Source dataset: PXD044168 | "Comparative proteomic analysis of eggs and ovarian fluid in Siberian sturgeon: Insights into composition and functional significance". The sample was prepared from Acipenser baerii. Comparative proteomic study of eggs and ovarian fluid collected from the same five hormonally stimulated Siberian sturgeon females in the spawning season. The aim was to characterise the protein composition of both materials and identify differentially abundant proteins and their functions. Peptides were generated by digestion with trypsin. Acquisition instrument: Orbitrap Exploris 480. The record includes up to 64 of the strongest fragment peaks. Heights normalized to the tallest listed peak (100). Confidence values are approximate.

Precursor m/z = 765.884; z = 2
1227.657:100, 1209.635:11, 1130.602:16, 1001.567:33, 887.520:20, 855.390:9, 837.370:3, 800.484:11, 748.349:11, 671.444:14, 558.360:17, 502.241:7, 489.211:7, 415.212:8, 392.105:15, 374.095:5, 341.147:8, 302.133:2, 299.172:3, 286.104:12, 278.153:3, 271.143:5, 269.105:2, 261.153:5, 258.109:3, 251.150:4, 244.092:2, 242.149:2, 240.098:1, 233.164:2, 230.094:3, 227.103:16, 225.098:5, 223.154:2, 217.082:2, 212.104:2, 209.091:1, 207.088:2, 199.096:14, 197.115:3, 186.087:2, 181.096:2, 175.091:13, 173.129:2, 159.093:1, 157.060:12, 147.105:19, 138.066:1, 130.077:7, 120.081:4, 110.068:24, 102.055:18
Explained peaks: 558.36: y5; 671.44: y6 +L; 800.48: y7 +E; 887.52: y8 +S; 1001.57: y9 +N; 1130.60: y10 +E; 1227.66: y11 +P; 1209.64: y11-H2O; 157.06: b2-H2O; 286.10: b3-H2O; 186.09: int. GQ; 209.09: int. EP-H2O; 217.08: int. SE; 227.10: int. EP; 242.15: int. QL; 244.09: int. EN; 299.17: int. LGQ; 341.15: int. PEN; 102.06: imm E
Match: SSEPENSELGQLIK
Match probability: 99%
Calculated mass: 1529.7573 Da
Explained intensity: 61%
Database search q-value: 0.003
Observed mass: 1529.753 Da
Specificity: one end was not made by the enzyme
Residues the ladder does not order: S1-E3, G10-K14